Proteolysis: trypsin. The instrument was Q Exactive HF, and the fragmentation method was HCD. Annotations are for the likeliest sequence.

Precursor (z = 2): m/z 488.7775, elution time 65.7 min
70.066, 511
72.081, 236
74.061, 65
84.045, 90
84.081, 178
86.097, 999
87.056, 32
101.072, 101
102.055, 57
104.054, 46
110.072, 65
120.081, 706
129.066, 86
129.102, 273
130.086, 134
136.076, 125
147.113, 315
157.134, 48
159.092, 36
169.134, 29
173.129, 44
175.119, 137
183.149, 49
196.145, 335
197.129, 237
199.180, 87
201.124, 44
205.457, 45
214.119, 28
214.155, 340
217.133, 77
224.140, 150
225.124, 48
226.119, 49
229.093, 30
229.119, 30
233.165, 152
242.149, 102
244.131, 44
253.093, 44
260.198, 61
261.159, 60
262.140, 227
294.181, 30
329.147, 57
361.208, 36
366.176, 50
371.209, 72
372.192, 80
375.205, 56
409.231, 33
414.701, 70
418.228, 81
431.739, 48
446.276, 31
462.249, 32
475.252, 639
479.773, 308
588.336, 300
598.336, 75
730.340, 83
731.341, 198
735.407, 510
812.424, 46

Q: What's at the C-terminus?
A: Lysine, written K.

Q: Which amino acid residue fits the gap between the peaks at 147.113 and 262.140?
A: The step is 115.027; aspartate (D) has residue mass 115.027 and matches it.

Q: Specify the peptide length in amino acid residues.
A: 9 residues.

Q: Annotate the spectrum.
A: y1 (147.113) | y2 (262.140) | y3 (361.208) | y4 (418.228) | y5 (475.252) | y6 (588.336) | y7 (735.407) | b2 (242.149) | y1-H2O (129.102) | y1-NH3 (130.086) | y2-H2O (244.131) | b2-H2O (224.140) | b2-NH3 (225.124) | b3-H2O (371.209) | b3-NH3 (372.192) | b6-H2O (598.336) | b8-H2O (812.424) | a1 (101.072) | a2 (214.155) | precursor-H2O++ (479.773) | GGV internal (214.119) | IF-CO internal (233.165) | IF internal (261.159) | GGVD internal (329.147) | FLGG internal (375.205) | immonium V (72.081) | immonium Q-NH3 (84.045) | immonium K-NH3 (84.081) | immonium L/I (86.097) | immonium F (120.081)

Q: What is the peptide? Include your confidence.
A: QIFLGGVDK [99%]

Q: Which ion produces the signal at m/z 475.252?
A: The ion y5 accounts for m/z 475.252: the last 5 residues (GGVDK), charge 1+.

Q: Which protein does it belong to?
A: ADP/ATP translocase 2 (SLC25A5, P05141), residues 97 to 105; it is shared, with other genes numbering 1.